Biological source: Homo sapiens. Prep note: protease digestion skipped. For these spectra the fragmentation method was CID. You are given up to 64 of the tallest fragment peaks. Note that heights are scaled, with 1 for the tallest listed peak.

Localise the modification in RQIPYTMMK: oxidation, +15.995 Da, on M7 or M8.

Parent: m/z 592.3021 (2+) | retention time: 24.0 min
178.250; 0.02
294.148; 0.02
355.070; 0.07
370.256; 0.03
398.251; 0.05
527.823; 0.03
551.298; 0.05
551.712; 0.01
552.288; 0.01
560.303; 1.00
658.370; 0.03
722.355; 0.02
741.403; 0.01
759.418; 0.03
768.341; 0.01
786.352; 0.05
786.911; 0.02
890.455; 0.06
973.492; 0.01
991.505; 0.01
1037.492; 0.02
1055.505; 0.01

Assigned site M8: RQIPYTMM[Oxidation]K. With the modification on M8 there is a fit to y2 at 294.148 and b7 at 890.455; with it on M7 there is not.

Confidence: 99%
Peaks accounted for: 294.15 is y2; 370.26 is a3; 398.25 is b3; 560.30 is prec-64^2; 658.37 is b5; 722.36 is y6-64; 741.40 is b6-18; 759.42 is b6; 768.34 is y6-18; 786.35 is y6; 890.46 is b7; 973.49 is b8-64; 1037.49 is b8